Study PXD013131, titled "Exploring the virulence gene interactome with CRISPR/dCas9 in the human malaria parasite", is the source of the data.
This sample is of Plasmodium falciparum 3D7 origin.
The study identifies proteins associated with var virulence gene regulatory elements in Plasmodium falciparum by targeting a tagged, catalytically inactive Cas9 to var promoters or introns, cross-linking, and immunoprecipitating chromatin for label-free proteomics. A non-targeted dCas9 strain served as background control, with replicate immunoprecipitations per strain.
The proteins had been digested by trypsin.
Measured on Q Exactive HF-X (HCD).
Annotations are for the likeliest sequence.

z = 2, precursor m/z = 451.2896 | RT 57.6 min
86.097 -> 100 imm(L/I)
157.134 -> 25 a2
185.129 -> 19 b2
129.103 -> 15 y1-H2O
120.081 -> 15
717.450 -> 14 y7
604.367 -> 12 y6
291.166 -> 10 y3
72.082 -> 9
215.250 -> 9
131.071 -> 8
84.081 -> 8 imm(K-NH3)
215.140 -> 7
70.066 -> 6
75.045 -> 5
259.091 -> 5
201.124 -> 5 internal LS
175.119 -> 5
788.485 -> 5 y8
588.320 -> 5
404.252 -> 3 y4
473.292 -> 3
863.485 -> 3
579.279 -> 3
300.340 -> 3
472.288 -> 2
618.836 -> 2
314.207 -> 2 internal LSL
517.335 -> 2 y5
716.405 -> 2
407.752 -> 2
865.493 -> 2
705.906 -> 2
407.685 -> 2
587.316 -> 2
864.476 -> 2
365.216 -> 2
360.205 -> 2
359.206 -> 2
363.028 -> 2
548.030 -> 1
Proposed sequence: LALSLISGK
Assignment confidence: 99%
Modifications: none
Formula: C41H76N10O12
Monoisotopic mass: 900.5644 Da
Error: +0.3 ppm
From protein: RNA 3'-terminal phosphate cyclase-like protein, putative (PF3D7_1471000, Q8I717)
Position in protein: 13-21
Neutral mass: 900.565 Da